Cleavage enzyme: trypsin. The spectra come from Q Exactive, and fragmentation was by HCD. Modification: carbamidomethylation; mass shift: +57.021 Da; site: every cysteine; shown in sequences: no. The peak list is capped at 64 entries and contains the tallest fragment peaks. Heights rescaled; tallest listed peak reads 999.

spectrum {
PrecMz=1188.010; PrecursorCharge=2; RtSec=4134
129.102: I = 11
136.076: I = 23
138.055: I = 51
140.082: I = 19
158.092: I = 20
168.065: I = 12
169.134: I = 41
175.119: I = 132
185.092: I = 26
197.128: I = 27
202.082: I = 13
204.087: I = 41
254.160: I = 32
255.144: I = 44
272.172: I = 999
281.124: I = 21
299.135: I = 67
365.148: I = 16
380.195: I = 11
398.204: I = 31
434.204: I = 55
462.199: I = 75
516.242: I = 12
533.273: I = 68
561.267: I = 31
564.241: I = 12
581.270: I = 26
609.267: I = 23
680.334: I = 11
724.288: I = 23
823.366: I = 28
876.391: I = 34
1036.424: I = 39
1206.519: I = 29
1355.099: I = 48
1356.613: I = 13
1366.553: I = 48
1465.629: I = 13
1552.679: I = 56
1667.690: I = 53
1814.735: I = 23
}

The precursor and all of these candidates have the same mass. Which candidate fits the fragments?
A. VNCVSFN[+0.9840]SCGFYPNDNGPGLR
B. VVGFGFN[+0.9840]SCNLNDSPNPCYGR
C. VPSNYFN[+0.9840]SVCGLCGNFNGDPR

C, that is, VPSNYFN[+0.9840]SVCGLCGNFNGDPR. The b and y ions that match come to 1 for A, 1 for B and 13 for C.

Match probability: 0.99
Assigned peaks: y2 272.17, y1 175.12, PSNY internal 462.20, a5 533.27, PSN internal 299.14, y14 1552.68, y15 1667.69, y12 1366.55, y2-NH3 255.14, a2 169.13, y9 1036.42, y8 876.39, y2-H2O 254.16, b4 398.20, b5 561.27, y11 1206.52, b7 823.37, b2 197.13, PS internal 185.09, PSNYFN[+0.9840] internal 724.29, PSNYF internal 609.27, Y immonium 136.08, PSN-H2O internal 281.12, y1-NH3 158.09, SNY internal 365.15, y13 1465.63, SN internal 202.08, b4-H2O 380.20